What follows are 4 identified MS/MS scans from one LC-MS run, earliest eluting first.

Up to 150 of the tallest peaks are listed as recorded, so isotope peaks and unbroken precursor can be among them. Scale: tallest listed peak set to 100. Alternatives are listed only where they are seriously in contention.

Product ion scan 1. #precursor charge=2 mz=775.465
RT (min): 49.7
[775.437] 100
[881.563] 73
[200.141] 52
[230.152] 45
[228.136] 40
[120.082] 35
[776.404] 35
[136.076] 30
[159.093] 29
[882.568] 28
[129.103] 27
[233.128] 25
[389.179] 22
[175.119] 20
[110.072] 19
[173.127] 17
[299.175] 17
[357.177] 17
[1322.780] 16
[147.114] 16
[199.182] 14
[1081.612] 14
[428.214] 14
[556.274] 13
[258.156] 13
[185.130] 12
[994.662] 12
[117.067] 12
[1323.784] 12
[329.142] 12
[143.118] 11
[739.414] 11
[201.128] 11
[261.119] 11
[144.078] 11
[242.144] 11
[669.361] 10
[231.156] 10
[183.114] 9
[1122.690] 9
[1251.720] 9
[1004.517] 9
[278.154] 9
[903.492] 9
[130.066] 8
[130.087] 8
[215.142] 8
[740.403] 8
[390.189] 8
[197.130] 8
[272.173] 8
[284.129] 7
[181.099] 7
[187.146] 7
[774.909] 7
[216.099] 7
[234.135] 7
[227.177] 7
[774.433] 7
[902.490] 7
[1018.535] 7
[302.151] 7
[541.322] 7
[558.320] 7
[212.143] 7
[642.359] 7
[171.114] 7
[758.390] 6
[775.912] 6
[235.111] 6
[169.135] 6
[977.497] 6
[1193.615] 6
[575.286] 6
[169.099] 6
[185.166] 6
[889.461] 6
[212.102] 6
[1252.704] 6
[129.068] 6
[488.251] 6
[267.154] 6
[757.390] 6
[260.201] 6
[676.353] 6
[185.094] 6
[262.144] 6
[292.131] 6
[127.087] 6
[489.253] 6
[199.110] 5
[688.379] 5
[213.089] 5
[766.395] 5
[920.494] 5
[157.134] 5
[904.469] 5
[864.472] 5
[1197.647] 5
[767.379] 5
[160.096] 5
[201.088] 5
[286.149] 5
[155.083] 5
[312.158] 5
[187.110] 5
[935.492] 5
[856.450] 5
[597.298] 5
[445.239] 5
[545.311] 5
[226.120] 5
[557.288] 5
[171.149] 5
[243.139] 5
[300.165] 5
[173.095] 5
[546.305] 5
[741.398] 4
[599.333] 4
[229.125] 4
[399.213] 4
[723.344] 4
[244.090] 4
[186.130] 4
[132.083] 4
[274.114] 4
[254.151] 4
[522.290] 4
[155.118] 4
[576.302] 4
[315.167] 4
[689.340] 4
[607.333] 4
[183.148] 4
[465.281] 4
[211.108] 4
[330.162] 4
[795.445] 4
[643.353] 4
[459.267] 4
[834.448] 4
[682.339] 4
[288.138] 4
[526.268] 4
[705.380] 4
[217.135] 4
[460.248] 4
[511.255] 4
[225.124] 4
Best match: (cam)-AVAEQIPLLVQGVR
Chance of being right: 0.85
Residues whose order the peaks leave open: L8-V10, Q11-V13
Annotation:
b1 129.068
y1 175.119
a2 200.141
b2 228.136
b3 299.175
b4 428.214
y4 459.267
b5 556.274
b6 669.361
b7 766.395
y8 881.563
y8 iso1 882.568
y9 994.662
y10 1122.690
y11 1251.720
y12 1322.780
y12 iso1 1323.784

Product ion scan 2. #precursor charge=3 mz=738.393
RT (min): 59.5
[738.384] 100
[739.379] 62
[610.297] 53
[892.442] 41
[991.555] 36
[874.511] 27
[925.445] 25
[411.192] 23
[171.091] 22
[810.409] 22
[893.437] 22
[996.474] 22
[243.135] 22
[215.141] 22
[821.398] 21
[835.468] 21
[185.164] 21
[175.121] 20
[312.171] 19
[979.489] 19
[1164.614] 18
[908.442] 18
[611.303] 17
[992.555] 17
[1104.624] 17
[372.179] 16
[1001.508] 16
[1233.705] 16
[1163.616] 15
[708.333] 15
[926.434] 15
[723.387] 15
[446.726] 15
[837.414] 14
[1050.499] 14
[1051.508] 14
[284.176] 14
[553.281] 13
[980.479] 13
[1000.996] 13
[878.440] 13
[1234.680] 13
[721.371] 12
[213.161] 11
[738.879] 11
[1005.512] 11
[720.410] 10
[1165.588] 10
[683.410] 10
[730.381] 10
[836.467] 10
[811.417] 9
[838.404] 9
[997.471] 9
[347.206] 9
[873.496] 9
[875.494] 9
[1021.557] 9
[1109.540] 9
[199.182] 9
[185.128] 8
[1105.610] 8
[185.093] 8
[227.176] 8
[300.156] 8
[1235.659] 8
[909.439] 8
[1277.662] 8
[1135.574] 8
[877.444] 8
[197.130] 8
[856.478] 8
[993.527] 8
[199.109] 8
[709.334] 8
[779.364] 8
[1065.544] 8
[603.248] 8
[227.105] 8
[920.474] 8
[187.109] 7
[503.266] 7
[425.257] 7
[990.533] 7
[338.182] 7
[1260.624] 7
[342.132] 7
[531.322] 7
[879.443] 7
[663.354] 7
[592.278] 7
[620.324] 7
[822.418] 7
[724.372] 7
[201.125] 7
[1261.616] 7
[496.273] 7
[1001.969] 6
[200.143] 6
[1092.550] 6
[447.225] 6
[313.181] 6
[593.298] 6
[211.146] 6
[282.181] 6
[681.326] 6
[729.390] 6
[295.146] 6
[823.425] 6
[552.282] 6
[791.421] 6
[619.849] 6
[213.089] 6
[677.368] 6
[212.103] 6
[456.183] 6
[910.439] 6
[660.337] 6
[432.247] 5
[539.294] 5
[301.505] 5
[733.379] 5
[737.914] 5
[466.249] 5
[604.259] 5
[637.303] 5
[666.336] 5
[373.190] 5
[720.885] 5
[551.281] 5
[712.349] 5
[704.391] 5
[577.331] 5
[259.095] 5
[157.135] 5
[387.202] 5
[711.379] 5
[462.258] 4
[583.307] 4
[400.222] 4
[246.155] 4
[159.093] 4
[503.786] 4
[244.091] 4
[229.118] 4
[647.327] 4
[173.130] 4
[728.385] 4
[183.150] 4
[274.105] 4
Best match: VIPPTDPEALALADSLGSQYR
Chance of being right: 0.99
Peptide ends: one end was not made by the enzyme
Residues whose order the peaks leave open: V1-I2, P3-A9, L10-A11
Annotation:
y1 175.121
a2 185.164
b2 213.161
int(ADS) 274.105
int(LAD) 300.156
y2 338.182
int(DPE) 342.132
y3 466.249
y4 553.281
y5-18 592.278
y5 610.297
y5 iso1 611.303
y6 723.387
precursor(3+) 738.384
y7 810.409
y7 iso1 811.417
b9 920.474
y8 925.445
y9 996.474
y9 iso1 997.471
y19(2+) 1000.996
y10-17 1092.550
y10 1109.540

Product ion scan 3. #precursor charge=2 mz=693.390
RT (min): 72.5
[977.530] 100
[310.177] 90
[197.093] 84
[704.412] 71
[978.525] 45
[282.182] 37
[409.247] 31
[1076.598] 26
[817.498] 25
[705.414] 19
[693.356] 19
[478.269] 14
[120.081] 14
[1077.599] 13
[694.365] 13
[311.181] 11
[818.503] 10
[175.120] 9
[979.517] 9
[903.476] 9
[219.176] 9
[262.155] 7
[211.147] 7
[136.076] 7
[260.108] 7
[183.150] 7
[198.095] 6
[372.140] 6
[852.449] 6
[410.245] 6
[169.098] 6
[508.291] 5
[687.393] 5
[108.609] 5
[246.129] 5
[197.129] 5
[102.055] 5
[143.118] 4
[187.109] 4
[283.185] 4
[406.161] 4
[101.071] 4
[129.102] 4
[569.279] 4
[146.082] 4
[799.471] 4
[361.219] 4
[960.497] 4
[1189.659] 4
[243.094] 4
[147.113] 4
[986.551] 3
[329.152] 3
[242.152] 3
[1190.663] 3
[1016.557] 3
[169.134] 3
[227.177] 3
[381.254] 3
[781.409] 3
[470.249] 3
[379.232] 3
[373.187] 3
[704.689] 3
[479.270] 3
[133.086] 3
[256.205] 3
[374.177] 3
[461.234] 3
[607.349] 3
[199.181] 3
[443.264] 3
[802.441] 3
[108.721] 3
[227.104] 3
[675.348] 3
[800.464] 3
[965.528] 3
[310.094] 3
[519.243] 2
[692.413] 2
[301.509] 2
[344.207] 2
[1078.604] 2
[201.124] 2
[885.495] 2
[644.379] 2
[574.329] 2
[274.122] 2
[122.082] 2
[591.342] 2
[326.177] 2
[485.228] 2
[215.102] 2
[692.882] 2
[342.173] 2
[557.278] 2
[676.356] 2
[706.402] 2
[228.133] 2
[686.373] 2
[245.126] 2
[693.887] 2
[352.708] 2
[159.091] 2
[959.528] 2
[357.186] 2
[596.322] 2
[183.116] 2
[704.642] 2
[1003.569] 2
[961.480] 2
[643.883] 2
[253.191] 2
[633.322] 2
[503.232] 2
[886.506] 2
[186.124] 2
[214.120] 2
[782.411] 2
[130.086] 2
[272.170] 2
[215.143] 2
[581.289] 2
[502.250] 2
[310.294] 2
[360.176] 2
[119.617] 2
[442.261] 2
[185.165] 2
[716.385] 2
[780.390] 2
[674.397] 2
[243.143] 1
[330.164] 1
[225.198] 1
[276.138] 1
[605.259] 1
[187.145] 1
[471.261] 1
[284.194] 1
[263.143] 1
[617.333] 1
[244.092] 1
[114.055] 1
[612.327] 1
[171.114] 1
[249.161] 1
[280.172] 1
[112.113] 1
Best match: (fo)-APLVC(cam)LPVFVSR
Chance of being right: 0.90
Residues whose order the peaks leave open: A1-P2, P7-V8
Annotation:
immonium F 120.081
a2 169.098
int(PV-28) 169.134
y1 175.120
int(PL-28) 183.150
int(VS) 187.109
b2 197.093
int(PV) 197.129
b2 iso1 198.095
int(PL) 211.147
y2-17 245.126
int(C(cam)L-28) 246.129
int(VC(cam)) 260.108
y2 262.155
int(C(cam)L) 274.122
a3 282.182
a3 iso1 283.185
b3 310.177
b3 iso1 311.181
y6(2+) 352.708
y3 361.219
a4 381.254
b4 409.247
int(PVFV) 443.264
y4 508.291
b5 569.279
y6-17 687.393
y6 704.412
y6 iso1 705.414
y7-17 800.464
y7 817.498
y7 iso1 818.503
y8-18 959.528
y8-17 960.497
y8 977.530
y9 1076.598
y9 iso1 1077.599
y9 iso2 1078.604

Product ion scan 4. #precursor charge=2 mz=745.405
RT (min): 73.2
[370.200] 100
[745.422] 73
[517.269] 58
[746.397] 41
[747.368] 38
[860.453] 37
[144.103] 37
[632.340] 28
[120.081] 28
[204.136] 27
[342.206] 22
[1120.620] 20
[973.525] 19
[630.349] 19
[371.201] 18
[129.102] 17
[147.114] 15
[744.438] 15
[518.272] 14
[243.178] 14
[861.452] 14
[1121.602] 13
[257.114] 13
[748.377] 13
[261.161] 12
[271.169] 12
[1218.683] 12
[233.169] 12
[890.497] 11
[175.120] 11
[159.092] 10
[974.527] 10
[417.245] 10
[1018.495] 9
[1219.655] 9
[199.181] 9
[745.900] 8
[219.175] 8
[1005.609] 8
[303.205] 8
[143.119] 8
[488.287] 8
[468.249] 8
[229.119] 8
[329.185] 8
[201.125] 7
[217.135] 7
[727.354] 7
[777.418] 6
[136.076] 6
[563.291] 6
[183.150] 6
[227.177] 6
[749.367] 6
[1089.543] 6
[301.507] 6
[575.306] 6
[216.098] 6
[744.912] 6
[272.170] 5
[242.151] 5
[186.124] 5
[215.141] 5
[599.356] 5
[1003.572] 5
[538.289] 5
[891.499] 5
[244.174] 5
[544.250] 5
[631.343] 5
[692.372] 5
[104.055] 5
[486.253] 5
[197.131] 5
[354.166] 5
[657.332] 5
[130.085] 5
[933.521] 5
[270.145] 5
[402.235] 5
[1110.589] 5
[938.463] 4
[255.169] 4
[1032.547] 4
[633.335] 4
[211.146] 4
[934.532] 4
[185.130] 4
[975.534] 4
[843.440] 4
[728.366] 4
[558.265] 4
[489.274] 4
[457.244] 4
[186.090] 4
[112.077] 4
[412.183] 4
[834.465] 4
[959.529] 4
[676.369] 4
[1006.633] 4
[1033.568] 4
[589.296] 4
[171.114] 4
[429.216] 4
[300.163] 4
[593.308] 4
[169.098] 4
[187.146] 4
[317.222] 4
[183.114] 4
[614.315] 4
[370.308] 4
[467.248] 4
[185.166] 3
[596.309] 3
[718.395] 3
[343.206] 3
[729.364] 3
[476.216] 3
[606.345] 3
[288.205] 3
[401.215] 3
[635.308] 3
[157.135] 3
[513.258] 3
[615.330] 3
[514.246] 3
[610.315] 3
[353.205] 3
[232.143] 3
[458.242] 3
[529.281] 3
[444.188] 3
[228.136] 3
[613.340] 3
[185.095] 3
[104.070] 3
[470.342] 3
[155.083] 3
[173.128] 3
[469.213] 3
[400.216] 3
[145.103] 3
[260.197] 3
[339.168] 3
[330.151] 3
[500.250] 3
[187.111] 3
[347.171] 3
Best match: (fo)-DIIFLLDGSANVGK
Chance of being right: 0.90
Residues whose order the peaks leave open: D1-I2, G8-S9
Annotation:
immonium F 120.081
y1-18 129.102
y1-17 130.085
y1 147.114
int(AN) 186.090
y2-18 186.124
y2-17 187.111
int(II-28) 199.181
y2 204.136
int(GSA) 216.098
int(II) 227.177
a2 229.119
int(IF-28) 233.169
b2 257.114
int(IF) 261.161
y3 303.205
a3 342.206
a3 iso1 343.206
b3 370.200
b3 iso1 371.201
y4 417.245
y5 488.287
a4 489.274
b4 517.269
b4 iso1 518.272
b5 630.349
y7 632.340
y8 747.368
y8 iso1 748.377
y9 860.453
y9 iso1 861.452

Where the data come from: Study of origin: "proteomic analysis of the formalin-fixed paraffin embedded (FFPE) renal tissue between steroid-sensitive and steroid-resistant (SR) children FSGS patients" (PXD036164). Derived from Homo sapiens. FFPE sections deparaffinized (xylene, ethanol series), lysed/reduced/alkylated at 99°C, trypsin digested, C18 desalted; EASY-nLC 1200 C18 75 min gradient on Q Exactive HF-X, DDA, HCD. Sample conditions: material: kidney biopsy, formalin-fixed paraffin-embedded; clinical group: focal segmental glomerulosclerosis (children). The digesting enzyme was trypsin. Precursors were fragmented using HCD.